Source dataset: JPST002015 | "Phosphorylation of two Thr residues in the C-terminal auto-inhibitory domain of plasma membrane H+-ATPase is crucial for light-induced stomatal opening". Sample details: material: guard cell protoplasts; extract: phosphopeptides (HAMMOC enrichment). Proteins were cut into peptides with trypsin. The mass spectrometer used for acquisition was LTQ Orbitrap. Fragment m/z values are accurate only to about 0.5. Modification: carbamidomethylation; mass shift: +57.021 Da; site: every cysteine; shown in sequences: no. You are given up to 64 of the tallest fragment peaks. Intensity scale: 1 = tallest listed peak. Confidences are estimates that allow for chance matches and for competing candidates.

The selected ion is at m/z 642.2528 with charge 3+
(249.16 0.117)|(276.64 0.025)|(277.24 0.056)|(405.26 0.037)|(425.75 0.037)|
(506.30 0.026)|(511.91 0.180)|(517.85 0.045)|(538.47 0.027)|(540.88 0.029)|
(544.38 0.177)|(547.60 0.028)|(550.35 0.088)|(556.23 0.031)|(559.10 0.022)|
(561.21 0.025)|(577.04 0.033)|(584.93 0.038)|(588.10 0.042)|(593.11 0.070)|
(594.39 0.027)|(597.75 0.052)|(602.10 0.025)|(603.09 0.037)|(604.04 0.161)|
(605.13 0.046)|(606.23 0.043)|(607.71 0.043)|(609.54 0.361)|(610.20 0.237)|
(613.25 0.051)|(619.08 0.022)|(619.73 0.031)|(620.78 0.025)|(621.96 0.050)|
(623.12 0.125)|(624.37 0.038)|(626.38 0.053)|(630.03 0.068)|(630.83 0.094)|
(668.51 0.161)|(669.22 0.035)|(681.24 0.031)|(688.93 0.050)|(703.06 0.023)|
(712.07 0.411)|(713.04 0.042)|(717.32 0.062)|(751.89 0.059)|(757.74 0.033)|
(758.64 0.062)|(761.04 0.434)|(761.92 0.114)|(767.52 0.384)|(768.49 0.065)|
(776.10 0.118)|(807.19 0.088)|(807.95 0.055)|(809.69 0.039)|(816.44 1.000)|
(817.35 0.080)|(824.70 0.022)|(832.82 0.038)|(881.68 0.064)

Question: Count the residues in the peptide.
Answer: 16 amino acid residues.

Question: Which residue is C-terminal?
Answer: Arginine [R].

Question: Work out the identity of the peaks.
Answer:
761.04: y13^2+
550.35: y14^3+
277.24: b2
405.26: b3
668.51: y12-H3PO4^2+
776.10: y14-H3PO4^2+
544.38: y14-H2O^3+
604.04: b11-H3PO4^2+
249.16: a2
712.07: y13-H3PO4^2+ or b13-H3PO4^2+
609.54: precursor-H3PO4^3+

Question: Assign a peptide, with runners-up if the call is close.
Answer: YLQSGS(ph)EDDDDTDTKR
How sure: 90%

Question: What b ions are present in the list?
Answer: b2 and b3.

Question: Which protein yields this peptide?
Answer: Eukaryotic translation initiation factor 3 subunit C (TIF3C1, O49160), residues 35 to 50; number of other genes with the same peptide: 3.

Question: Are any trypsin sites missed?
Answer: The count is 1, after K15.

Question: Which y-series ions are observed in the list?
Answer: y13 and y14.